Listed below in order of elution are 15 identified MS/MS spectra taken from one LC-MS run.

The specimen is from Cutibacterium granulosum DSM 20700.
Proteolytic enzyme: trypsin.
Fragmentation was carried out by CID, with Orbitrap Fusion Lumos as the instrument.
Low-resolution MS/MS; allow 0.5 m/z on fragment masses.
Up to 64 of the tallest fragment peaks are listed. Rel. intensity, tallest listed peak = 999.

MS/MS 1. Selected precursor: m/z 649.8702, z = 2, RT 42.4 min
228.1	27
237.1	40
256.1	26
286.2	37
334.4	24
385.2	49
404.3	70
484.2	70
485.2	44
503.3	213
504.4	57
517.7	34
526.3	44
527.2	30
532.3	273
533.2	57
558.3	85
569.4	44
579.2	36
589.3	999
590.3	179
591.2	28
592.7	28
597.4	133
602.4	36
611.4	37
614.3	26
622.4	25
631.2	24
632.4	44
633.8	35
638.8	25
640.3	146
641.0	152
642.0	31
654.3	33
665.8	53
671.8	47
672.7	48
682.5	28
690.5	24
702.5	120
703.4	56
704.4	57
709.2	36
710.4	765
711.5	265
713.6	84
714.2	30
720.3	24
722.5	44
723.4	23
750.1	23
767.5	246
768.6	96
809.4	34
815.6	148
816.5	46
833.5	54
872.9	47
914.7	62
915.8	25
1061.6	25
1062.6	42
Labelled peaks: b3 (286.2); b4 (385.2); b5 (484.2); y6 (532.3); y6 M+1 (533.2); a6 (569.4); y7 (589.3); y7 M+1 (590.3); b6 (597.4); precursor-H2O++ (641.0); a7 (682.5); y8 (702.5); y8 M+1 (703.4); b7 (710.4); b7 M+1 (711.5); b8 (767.5); b8 M+1 (768.6); y9 (815.6); y9 M+1 (816.5)
Proposed peptide: GEVVVILGPSGSGK
Match probability: 90%
PTMs: none
Formula: C57H99N15O19
Order taken from the database: G1-V3, P9-K14

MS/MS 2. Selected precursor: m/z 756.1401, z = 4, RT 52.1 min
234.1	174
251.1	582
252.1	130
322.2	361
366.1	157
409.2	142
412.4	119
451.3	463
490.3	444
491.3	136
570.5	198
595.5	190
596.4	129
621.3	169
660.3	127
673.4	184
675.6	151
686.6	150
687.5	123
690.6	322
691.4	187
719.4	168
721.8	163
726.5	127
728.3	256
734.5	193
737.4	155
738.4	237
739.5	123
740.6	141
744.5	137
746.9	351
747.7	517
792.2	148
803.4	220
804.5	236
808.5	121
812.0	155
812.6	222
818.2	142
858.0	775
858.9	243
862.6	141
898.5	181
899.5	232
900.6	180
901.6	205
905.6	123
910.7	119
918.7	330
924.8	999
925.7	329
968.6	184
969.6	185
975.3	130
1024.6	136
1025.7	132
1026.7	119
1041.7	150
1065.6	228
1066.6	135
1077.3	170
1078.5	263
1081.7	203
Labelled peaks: b2 (251.1); b3 (322.2); b4 (451.3); y4 (490.3); y4 M+1 (491.3); y6-NH3 (673.4); y6 (690.6); y6 M+1 (691.4); b7 (734.5); y7 (803.4); y14++ or b22+++ (812.0); y23+++ (858.0); b8 (862.6); y8-NH3 or b17-H2O++ (901.6); b17++ (910.7); y8 (918.7); y25+++ (924.8); y17++ (975.3); y9 (1065.6); y9 M+1 (1066.6)
Proposed peptide: LHAEPGEKPNPNDHLGLHFDLTVPFAR
Match probability: 99%
PTMs: none
Formula: C137H205N39O39
Order taken from the database: L1-H2, P5-E7, P9-N10, P11-L17, T22-V23, P24-R27

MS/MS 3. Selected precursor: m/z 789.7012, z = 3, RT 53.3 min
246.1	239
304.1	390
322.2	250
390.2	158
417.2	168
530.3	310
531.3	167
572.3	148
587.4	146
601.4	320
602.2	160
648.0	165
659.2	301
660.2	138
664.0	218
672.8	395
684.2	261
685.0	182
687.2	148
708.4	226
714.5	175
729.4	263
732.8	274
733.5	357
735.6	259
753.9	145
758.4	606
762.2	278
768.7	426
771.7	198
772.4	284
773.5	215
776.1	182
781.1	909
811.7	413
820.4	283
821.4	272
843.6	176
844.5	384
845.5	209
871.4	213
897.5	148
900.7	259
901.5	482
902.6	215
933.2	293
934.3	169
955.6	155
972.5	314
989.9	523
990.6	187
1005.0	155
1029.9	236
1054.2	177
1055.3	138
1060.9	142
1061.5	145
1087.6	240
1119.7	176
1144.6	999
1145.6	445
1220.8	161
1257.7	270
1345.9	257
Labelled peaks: y2 (304.1); b3 (390.2); y4 (530.3); y5 (601.4); y5 M+1 (602.2); y11++ (684.2); y6 (729.4); y12++ (732.8); y19+++ (735.6); b13++ (762.2); y13++ (776.1); y14++ (811.7); y7 (844.5); y7 M+1 (845.5); y16++ (933.2); y17++ (989.9); y18++ (1054.2); y9-NH3 (1087.6)
Proposed peptide: YPELNEASPFDM(+15.99)IDKAPEER
Match probability: 99%
PTMs: oxidation on M12
Formula: C103H155N25O37S
Order taken from the database: N5-E6, F10-I13, P17-E18, E19-R20

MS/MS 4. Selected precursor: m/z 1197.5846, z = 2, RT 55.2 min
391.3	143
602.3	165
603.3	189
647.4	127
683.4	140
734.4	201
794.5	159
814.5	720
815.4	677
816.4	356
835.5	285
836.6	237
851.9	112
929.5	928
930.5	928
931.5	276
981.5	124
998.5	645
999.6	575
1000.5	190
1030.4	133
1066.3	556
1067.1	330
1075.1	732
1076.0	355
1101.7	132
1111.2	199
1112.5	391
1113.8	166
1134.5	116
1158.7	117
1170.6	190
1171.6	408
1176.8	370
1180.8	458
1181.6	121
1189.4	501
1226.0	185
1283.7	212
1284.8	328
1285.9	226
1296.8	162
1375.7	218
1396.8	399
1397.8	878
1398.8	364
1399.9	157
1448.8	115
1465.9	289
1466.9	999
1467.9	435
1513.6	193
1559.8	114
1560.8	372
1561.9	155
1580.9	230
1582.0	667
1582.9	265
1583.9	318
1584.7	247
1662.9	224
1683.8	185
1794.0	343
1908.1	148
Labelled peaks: b5 (602.3); y7 (647.4); y8 (734.4); b7 (814.5); y9 (835.5); b8 (929.5); y10-NH3 (981.5); y10 (998.5); b11 (1170.6); b12 (1283.7); b13 (1396.8); y15-NH3 (1448.8); y15 (1465.9); b14 (1559.8); y16 (1580.9)
Proposed peptide: MDQARPDDVAALIYTSGTTGSPK
Match probability: 99%
PTMs: none
Formula: C101H164N28O37S
Order taken from the database: M1-R5, P6-D7, V9-A11, G17-K23

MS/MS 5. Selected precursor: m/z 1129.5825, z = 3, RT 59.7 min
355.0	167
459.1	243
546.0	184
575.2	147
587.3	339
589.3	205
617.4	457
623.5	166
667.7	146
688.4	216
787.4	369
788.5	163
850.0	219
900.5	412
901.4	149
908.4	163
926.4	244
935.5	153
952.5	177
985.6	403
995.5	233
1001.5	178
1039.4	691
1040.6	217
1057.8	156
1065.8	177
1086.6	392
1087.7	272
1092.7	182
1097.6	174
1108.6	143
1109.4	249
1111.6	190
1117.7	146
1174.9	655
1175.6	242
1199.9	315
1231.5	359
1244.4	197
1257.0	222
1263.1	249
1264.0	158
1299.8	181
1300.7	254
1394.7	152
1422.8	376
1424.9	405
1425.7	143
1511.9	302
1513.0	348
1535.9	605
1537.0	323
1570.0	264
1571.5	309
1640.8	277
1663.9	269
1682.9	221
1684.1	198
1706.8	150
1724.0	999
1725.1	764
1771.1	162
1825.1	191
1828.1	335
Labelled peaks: y4 (459.1); y5 (587.3); y7 (787.4); y7 M+1 (788.5); y8 (900.5); y8 M+1 (901.4); b9-H2O (908.4); b9 or y17++ (926.4); b10 (1039.4); b10 M+1 (1040.6); y9 (1086.6); y9 M+1 (1087.7); b11-H2O (1108.6); y23++ (1174.9); y10 (1199.9); y24++ (1231.5); b25++ (1244.4); y11 (1257.0); y25++ (1299.8); b26++ (1300.7); a15 (1394.7); b15 (1422.8); y13 (1424.9); y13 M+1 (1425.7); y14 (1511.9); y14 M+1 (1513.0); b16 (1535.9); b16 M+1 (1537.0); b17 (1663.9); y16 (1724.0); y16 M+1 (1725.1)
Proposed peptide: LGDSVTTDHISPAGAIKPDSPAGLWLAEQGVQR
Match probability: 90%
PTMs: none
Formula: C148H236N42O49
Order taken from the database: L1-D8, S11-A15, P18-D19, P21-A22, A27-E28, G30-R33

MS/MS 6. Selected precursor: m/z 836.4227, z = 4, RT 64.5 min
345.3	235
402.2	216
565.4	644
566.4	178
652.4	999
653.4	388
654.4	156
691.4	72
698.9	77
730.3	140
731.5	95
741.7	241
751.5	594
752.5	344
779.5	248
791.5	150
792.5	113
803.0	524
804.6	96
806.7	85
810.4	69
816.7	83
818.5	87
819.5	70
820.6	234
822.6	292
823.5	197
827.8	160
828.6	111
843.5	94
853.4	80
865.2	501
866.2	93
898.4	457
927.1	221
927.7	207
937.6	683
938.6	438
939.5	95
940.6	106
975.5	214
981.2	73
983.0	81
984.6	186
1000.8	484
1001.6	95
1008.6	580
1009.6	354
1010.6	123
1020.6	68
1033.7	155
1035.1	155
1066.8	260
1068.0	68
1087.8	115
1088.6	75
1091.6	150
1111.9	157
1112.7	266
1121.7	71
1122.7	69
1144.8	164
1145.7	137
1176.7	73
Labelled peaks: y3 (345.3); y4 (402.2); y5 (565.4); y5 M+1 (566.4); y6 (652.4); y6 M+1 (653.4); b21+++ (741.7); y7 (751.5); y7 M+1 (752.5); b23+++ (803.0); y16-H2O++ (810.4); b7-H2O (818.5); y8 (822.6); y8 M+1 (823.5); b16++ (853.4); b25+++ (865.2); b27+++ (927.1); y9 (937.6); y9 M+1 (938.6); b28+++ (981.2); b19++ (983.0); y10 (1008.6); y10 M+1 (1009.6); b21++ (1111.9); y11 (1121.7)
Proposed peptide: YGKDKPFDLVFHGGSGSTAQEIADAVSYGVVK
Match probability: 90%
PTMs: none
Formula: C151H228N38O48
Order taken from the database: Y1-G16, S17-A19, Q20-E21, V30-K32

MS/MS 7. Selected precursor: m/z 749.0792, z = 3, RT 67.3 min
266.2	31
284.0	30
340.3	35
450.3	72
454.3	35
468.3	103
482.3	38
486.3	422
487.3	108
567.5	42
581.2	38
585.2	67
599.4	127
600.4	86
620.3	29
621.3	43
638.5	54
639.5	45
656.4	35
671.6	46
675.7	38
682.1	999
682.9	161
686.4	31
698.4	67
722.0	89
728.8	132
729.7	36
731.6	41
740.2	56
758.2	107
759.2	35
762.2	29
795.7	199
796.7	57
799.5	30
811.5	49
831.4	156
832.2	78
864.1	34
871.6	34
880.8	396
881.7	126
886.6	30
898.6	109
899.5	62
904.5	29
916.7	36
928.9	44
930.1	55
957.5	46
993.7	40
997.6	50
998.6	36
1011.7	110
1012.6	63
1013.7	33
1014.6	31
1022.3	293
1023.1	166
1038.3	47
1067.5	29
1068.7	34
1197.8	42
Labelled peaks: b5-H2O (468.3); b5 (486.3); b5 M+1 (487.3); b7 (656.4); y13++ (671.6); y20+++ (682.1); y14++ (722.0); y7 (758.2); y7 M+1 (759.2); y15++ (795.7); y16++ (831.4); y17++ (880.8); b9 (904.5); y18++ (930.1); y20++ (1022.3)
Proposed peptide: TTPSVVAFTNAGEVLVGEVAKR
Match probability: 90%
PTMs: none
Formula: C99H165N27O32
Order taken from the database: P3-S4, N10-L15, V16-R22

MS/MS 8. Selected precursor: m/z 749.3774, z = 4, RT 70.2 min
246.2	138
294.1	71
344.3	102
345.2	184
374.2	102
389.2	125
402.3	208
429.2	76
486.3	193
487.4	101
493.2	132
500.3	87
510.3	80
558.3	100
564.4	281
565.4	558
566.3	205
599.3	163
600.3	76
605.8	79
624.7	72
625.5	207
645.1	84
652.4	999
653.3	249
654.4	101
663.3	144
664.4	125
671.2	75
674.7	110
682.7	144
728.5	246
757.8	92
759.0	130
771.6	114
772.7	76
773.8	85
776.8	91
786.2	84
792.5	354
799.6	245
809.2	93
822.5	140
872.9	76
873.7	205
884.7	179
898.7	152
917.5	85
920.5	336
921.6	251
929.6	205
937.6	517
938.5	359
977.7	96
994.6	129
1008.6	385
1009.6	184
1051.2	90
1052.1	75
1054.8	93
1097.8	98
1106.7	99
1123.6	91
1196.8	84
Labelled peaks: y2 (246.2); y3 (345.2); y4 (402.3); y5 (565.4); y5 M+1 (566.3); y6 (652.4); y6 M+1 (653.3); b16++ (809.2); y8 (822.5); b17++ (872.9); y9 or b18++ (937.6); y10 (1008.6); y10 M+1 (1009.6); y24++ (1196.8)
Proposed peptide: DKPFDLVFHGGSGSTAQEIADAVSYGVVK
Match probability: 90%
PTMs: none
Formula: C134H204N34O44
Order taken from the database: D1-D5, L6-A16, E18-I19, A20-D21, A22-V23, V28-K29

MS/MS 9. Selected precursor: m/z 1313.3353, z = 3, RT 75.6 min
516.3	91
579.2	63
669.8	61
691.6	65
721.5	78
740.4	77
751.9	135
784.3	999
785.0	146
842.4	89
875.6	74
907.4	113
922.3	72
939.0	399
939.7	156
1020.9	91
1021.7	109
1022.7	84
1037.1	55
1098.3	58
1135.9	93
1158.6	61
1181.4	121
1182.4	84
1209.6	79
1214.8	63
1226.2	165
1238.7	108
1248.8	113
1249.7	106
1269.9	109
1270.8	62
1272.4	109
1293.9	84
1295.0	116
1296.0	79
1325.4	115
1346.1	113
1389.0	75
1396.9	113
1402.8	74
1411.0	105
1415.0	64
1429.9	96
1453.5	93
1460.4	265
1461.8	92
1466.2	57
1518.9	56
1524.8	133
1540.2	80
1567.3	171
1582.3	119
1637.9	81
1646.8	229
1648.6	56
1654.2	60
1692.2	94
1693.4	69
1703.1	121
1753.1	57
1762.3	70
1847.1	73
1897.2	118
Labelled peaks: b5-H2O or y5-NH3 (516.3); y22+++ (842.4); y9 (1021.7); y9 M+1 (1022.7); b18++ (1037.1); y30+++ or b30+++ (1135.9); y21++ (1181.4); y11 (1248.8); y11 M+1 (1249.7); b23++ (1272.4); b24++ (1346.1); y30++ (1703.1)
Proposed peptide: TYLGVIEDESGLHYLRPETAQGIFINFQNVVTSAR
Match probability: 90%
PTMs: none
Formula: C177H273N47O55
Order taken from the database: T1-V5, I6-H13, L15-E18, T19-I23, I25-N26, F27-R35

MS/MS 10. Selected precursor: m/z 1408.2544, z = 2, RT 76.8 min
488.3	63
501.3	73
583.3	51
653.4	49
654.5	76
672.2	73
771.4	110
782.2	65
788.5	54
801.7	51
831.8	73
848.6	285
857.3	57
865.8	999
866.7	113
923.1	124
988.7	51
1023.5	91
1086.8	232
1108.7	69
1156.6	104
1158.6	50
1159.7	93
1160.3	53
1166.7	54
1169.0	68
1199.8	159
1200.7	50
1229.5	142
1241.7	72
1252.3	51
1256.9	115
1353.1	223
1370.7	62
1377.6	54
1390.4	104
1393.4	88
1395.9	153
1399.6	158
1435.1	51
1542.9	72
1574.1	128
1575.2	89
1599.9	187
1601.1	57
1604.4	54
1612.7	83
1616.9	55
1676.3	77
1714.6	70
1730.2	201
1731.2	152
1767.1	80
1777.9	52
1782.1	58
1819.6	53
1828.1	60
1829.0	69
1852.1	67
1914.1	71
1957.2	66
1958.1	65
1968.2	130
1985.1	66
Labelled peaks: b5 (488.3); y5 (501.3); b6-H2O (583.3); b7-H2O (654.5); b8 (771.4); y8 (848.6); y16++ (865.8); y17++ (923.1); y19++ (1023.5); y10-NH3 (1086.8); b12 (1199.8); b12 M+1 (1200.7); y13-NH3 (1395.9); precursor-H2O++ (1399.6); b16 (1599.9); b16 M+1 (1601.1); y15 (1616.9); y16 (1730.2); y16 M+1 (1731.2); y17-NH3 (1828.1); y17-NH3 M+1 (1829.0); y18-NH3 (1957.2); y18-NH3 M+1 (1958.1); b19 (1968.2)
Proposed peptide: SAEEALAVAEDLGFPVLVRPSYVIGGR
Match probability: 90%
PTMs: none
Formula: C127H203N33O39
Order taken from the database: S1-A5, L6-V8, A9-E10, G13-V16, L17-R19, P20-Y22, V23-R27

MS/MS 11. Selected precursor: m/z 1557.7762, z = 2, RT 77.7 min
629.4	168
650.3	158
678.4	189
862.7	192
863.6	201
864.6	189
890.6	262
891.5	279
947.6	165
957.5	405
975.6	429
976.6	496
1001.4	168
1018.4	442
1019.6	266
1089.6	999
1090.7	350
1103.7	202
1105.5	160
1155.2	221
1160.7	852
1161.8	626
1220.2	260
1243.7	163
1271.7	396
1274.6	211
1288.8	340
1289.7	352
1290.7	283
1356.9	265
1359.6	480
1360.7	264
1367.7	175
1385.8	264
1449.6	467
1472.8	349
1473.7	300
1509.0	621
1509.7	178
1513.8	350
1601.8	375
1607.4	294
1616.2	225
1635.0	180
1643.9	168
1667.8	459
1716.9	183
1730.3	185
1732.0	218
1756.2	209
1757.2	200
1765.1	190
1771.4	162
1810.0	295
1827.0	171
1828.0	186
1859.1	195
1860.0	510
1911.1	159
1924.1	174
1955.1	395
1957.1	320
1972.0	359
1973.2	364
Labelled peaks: y5-NH3 (629.4); b8 (862.7); y7 (890.6); a9 (947.6); b9-H2O (957.5); b9 (975.6); y8-NH3 (1001.4); y8 (1018.4); y8 M+1 (1019.6); y9 (1089.6); y9 M+1 (1090.7); y10 (1160.7); y10 M+1 (1161.8); y11 (1288.8); y12 (1359.6); y12 M+1 (1360.7); b13-H2O (1367.7); b13 (1385.8); y13 (1472.8); y13 M+1 (1473.7); b14 (1513.8); y14 (1601.8); b17-NH3 (1810.0); b17 (1827.0); b17 M+1 (1828.0); y16 (1859.1); b18 (1955.1); y17 (1972.0); y17 M+1 (1973.2)
Proposed peptide: ASEILYGQIPALEQELAQAAQDEQEITR
Match probability: 90%
PTMs: none
Formula: C134H216N36O49
Order taken from the database: A1-Q8, P10-A11, D22-R28

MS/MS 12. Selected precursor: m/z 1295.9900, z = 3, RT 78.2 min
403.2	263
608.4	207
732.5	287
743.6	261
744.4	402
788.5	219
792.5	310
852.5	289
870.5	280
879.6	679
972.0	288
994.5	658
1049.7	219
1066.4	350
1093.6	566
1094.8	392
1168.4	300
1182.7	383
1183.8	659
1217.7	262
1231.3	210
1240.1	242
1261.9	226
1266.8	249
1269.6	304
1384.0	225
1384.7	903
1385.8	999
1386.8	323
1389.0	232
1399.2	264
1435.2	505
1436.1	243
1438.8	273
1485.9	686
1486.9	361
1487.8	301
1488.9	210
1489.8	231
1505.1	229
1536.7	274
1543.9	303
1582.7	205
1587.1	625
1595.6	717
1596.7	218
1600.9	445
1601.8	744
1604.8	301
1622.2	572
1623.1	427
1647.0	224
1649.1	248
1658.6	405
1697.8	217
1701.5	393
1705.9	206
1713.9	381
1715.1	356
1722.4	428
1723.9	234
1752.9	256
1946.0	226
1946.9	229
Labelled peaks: y3 (403.2); y6 (732.5); y13++ (743.6); a9 (788.5); y7 (879.6); y8 (994.5); y9 (1093.6); y12 (1384.7); y14-H2O (1582.7); y14 (1600.9); y28++ (1622.2); y15 (1713.9); y15 M+1 (1715.1); b18 (1946.0); b18 M+1 (1946.9)
Proposed peptide: GITITSAATTTFWHDTQINIIDTPGHVDFTVEVER
Match probability: 90%
PTMs: none
Formula: C173H265N45O57
Order taken from the database: G1-A7, A8-I18, N19-I20, P24-H26, T30-E32, V33-R35

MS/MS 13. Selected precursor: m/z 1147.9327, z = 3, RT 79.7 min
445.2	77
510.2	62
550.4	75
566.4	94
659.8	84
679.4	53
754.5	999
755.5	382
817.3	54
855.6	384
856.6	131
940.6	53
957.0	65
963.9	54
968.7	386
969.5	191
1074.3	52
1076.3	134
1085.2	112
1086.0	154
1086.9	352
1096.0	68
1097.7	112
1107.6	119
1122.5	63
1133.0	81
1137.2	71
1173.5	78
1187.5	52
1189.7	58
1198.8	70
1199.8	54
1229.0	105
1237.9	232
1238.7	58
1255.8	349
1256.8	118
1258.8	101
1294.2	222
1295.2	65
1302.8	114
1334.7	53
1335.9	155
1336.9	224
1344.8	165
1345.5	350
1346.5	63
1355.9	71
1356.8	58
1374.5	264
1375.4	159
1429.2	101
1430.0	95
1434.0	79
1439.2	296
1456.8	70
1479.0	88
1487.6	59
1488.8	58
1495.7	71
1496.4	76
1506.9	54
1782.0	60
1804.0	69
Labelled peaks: y4 (445.2); y7 (754.5); y7 M+1 (755.5); y8 (855.6); y8 M+1 (856.6); y9 (968.7); y9 M+1 (969.5); b21-H2O++ (1085.2); y10 (1097.7); y11 (1198.8); y11 M+1 (1199.8); b24-H2O++ or b24-NH3++ (1229.0); b24++ (1237.9); y12 (1255.8); y12 M+1 (1256.8); b25++ (1294.2); b12 (1302.8); b26-H2O++ (1335.9); b26++ (1344.8); b28-H2O++ (1434.0); b14 (1487.6); b14 M+1 (1488.8)
Proposed peptide: HAVSC(+57.02)ALTSFLDGQESVLASIGTELTPVLQAAR
Match probability: 90%
PTMs: carbamidomethylation on C5
Formula: C149H245N41O50S
Order taken from the database: H1-D12, G13-Q14, E15-I21, P27-L29, Q30-R33

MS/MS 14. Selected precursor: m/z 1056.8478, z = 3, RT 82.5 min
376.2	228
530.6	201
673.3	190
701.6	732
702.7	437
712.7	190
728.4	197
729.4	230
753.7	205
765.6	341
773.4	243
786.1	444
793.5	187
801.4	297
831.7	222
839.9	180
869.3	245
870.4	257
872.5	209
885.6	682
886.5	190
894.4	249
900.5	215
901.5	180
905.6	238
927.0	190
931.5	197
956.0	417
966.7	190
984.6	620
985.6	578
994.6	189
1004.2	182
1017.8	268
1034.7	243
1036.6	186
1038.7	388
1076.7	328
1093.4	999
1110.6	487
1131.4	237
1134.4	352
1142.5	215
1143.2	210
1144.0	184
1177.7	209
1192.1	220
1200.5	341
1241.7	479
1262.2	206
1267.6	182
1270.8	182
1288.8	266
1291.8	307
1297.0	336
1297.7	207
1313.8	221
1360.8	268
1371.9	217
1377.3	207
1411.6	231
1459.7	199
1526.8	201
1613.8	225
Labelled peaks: y3 (376.2); b6 (673.3); b8 (885.6); b8 M+1 (886.5); b9 (984.6); y20++ (1093.4); y21++ (1142.5); y10 (1177.7); y22++ (1192.1); b11-H2O (1241.7); y24++ (1297.0); b12 (1360.8)
Proposed peptide: LDAEFPLVVFQTGSGTQSNMNTNEVISNR
Match probability: 90%
PTMs: none
Formula: C135H214N38O48S
Order taken from the database: L1-F5, F10-T12, G13-N19, M20-I26, S27-R29

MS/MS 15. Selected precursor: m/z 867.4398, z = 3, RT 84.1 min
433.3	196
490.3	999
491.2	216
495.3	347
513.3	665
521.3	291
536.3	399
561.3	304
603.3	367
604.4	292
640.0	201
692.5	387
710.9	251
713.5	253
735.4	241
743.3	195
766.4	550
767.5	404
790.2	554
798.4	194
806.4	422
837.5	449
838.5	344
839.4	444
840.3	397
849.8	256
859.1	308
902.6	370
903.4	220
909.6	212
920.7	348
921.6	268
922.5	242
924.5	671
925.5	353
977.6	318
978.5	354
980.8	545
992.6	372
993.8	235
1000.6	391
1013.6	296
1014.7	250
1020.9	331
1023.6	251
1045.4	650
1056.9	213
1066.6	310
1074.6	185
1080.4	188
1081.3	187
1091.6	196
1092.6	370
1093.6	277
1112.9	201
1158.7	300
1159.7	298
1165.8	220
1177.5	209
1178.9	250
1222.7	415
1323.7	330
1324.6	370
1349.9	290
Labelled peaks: y4 (536.3); b6 (561.3); y6 (692.5); y8 (920.7); y9 (977.6); y18++ (1020.9); y10-NH3 (1074.6); y10 (1091.6); y20++ (1112.9); b13 (1323.7)
Proposed peptide: AYAAAIEQATSVFWNGPMGVFEIK
Match probability: 90%
PTMs: none
Formula: C121H178N28O34S
Order taken from the database: A1-A4, A5-I6, E7-F13, P17-M18, G19-V20, F21-K24